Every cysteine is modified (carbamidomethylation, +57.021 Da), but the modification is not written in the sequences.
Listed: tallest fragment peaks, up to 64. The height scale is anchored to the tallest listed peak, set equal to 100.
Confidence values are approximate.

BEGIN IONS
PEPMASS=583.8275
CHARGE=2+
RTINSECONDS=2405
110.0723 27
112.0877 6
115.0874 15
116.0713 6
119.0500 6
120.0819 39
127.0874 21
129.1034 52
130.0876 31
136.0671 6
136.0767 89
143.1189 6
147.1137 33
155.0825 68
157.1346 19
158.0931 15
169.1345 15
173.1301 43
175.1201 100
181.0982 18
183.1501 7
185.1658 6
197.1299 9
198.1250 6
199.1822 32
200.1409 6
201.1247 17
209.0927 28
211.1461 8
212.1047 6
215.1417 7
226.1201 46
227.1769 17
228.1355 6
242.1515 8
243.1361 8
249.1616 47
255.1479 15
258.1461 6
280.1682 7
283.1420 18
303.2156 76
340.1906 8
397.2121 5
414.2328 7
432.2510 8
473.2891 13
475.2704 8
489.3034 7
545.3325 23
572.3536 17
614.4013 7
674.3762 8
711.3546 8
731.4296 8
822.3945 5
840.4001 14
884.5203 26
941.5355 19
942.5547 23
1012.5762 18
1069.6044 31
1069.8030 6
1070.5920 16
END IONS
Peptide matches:
#1 PGAGPLELEGVK (near certain)
Modified residues: none; Elemental formula: C52H87N13O17; Error: +5.3 ppm; Intensity explained: 35%; Backbone bonds with an ion: 8 of 11; From protein: Vasorin (VASN, Q6EMK4); Residues: 617-628; Protein's organism: Homo sapiens; Measured neutral mass: 1165.640 Da; Residues the ladder does not order: P5-L6, E9-V11
Identified fragments: 127.0874 a2, 129.1034 y1-H2O, 130.0876 y1-NH3, 147.1137 y1, 155.0825 b2, 198.1250 a3, 226.1201 b3, 255.1479 a4, 283.1420 b4, 340.1906 int(PLE), 397.2121 int(GPLE), 414.2328 y4-H2O, 432.2510 y4, 475.2704 b6-H2O, 545.3325 y5, 674.3762 y6, 884.5203 y8, 941.5355 y9, 1012.5762 y10, 1069.6044 y11

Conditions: organism=Homo sapiens. The peptide ions were fragmented by HCD.